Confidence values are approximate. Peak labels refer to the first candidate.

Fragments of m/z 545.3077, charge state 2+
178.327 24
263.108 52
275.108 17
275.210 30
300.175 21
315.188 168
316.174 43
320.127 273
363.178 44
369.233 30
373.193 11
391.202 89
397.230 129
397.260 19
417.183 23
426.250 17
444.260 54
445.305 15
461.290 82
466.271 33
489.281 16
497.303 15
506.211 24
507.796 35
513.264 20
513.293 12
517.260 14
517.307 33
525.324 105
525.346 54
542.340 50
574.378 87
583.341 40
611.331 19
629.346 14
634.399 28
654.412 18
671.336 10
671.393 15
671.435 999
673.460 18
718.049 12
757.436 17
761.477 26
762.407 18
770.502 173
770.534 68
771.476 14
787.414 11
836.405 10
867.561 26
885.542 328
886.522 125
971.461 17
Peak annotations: y2 (275.210), y3 (461.290), y4 (574.378), y5 (671.435), y6 (770.502), b3 (320.127), y3-NH3 (444.260), y5-NH3 (654.412), y8-H2O++ (507.796), b6-H2O (611.331), internal-FD (263.108), internal-LW (300.175), internal-PLW (397.230), internal-PLWK (525.324)
Putative peptide: GFDVPLWKK (prob. 99%)
Modified residues: none | Theoretical neutral mass: 1088.6019 Da | Precursor mass error: -0.9 ppm | Matched intensity: 57% | Measured neutral mass: 1088.601 Da | Stretches of unproven order: G1-D3

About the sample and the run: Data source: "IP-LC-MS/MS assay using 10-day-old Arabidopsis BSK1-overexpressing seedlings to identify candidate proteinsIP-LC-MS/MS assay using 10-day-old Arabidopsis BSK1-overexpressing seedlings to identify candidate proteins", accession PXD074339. Sample species: Arabidopsis thaliana. Sample details: material: seedlings; time: 10 days; extract: anti-GFP immunoprecipitation. Proteolytic enzyme: trypsin. Tandem mass spectra were obtained on timsTOF Pro by means of CID fragmentation.